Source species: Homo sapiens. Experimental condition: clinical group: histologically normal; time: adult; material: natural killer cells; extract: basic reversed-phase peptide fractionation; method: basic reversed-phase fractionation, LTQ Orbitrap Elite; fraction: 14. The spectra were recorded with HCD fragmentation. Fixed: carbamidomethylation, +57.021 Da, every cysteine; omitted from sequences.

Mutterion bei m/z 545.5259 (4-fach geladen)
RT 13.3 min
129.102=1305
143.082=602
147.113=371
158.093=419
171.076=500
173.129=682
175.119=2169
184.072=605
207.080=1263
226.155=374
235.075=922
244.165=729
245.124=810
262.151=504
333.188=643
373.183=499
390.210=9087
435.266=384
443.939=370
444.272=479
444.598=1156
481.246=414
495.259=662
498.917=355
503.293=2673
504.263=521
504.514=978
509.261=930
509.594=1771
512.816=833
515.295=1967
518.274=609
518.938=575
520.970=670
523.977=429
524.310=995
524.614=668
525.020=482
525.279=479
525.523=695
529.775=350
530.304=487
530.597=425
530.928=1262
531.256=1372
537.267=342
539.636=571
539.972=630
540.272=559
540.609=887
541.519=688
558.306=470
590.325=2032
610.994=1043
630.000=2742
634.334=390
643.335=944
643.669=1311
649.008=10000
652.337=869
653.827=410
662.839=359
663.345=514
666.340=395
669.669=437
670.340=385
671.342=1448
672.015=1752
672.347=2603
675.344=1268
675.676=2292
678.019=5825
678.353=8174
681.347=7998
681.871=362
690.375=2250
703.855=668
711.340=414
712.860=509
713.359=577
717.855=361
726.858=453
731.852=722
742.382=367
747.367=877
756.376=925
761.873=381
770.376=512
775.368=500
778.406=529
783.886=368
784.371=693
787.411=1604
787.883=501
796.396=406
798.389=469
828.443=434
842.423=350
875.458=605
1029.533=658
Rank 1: M(ox)SGGGTHRPPRGPPSTSLGASR, 99%
Mods: oxidation on M1
Calculated monoisotopic mass: 2178.0712 Da
Intensity explained: 46%
Source protein: Unconventional myosin-If (MYO1F, O00160)
Organism: Homo sapiens
Precursor neutral mass: 2178.074 Da
Peak labels: y1 175.119 | y2 262.151 | y3 333.188 | y4 390.210 | y5 503.293 | y6 590.325 | y8 778.406 | y9 875.458 | y11 1029.533 | y14++ 690.375 | y16+++ 558.306 | y18+++ 610.994 | y19+++ 630.000 | y20+++ 649.008 | y21+++ 678.019 | b2 235.075 | b16+++ 530.597 | y1-NH3 158.093 | y2-NH3 245.124 | y4-NH3 373.183 | y16-NH3++ 828.443 | b2-CH4SO 171.076 | a2 207.080 | y21+++ M+1 678.353